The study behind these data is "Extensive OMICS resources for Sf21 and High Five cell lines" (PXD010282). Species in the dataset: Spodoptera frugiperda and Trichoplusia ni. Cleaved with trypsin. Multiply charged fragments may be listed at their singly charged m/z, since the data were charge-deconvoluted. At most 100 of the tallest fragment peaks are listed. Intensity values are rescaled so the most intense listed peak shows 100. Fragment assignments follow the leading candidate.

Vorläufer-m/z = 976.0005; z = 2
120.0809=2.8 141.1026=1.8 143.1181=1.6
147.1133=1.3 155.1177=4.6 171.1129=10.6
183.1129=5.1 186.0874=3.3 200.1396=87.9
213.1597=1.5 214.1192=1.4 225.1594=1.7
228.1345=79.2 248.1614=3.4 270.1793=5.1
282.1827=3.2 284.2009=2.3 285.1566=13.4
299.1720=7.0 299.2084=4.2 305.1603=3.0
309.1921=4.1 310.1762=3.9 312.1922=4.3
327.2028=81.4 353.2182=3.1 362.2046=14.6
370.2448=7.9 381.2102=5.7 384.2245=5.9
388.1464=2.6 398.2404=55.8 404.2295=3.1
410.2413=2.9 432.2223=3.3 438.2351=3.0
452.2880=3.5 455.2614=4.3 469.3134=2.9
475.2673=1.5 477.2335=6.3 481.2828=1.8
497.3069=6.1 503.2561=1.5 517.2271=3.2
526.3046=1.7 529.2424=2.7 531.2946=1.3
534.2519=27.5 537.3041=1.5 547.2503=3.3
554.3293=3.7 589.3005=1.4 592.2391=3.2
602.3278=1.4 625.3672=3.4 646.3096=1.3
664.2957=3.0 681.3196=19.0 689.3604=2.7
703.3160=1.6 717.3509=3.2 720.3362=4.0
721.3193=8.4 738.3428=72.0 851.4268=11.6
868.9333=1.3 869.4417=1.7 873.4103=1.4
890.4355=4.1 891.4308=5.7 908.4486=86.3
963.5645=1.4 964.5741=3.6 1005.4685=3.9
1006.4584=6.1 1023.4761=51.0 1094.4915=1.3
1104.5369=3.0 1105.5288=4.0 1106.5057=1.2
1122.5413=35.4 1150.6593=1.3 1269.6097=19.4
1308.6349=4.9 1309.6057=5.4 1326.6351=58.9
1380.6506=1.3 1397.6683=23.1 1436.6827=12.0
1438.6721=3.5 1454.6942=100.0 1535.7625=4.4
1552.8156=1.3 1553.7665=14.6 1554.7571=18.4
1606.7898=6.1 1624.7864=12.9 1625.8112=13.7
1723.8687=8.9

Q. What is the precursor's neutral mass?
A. Neutral mass: 1949.986 Da; formula: (m/z − 1.00728) × 2.

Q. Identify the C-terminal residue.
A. K (lysine).

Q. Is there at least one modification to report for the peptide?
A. No, none to report.

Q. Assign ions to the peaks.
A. y1 at 147.1133; y2 at 248.1614; y3 at 362.2046; y4 at 477.2335; y5 at 534.2519; y6 at 681.3196; y7 at 738.3428; y8 at 851.4268; y9 at 908.4486; y10 at 1023.4761; y11 at 1122.5413; y12 at 1269.6097; y13 at 1326.6351; y14 at 1397.6683; y15 at 1454.6942; y16 at 1553.7665; y17 at 1624.7864; y18 at 1723.8687; b2 at 228.1345; b3 at 327.2028; b4 at 398.2404; b5 at 497.3069; b6 at 554.3293; b7 at 625.3672; y5-NH3 at 517.2271; y6-NH3 at 664.2957; y7-H2O at 720.3362; y7-NH3 at 721.3193; y9-H2O at 890.4355; y9-NH3 at 891.4308; y10-H2O at 1005.4685; y10-NH3 at 1006.4584; y11-H2O at 1104.5369; y13-H2O at 1308.6349; y13-NH3 at 1309.6057; y14-NH3 at 1380.6506; y15-H2O at 1436.6827; y16-H2O at 1535.7625; y17-H2O at 1606.7898; b3-H2O at 309.1921; b3-NH3 at 310.1762; b4-NH3 at 381.2102; b6-NH3 at 537.3041; a2 at 200.1396; a3 at 299.2084; a4 at 370.2448; a5 at 469.3134; int VA-CO at 143.1181; int VA at 171.1129; int GAG at 186.0874; int IV at 213.1597; int VAV at 270.1793; int VGAG at 285.1566; int AVGA at 299.1720; int GDNT at 388.1464; imm(F) at 120.0809; y16 isotope at 1554.7571

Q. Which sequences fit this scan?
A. {"NIVAVGAGFVDGLGFGDNTK": "firm, 99%"}

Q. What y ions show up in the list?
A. y1, y2, y3, y4, y5, y6, y7, y8, y9, y10, y11, y12, y13, y14, y15, y16, y17 and y18.

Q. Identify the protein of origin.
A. Glycerol-3-phosphate dehydrogenase [NAD(+)] (LOC118268149, A0A9R0D2Z8, Spodoptera frugiperda), residues 210 to 229 (shared; other genes: 2).

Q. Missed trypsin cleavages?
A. No missed sites.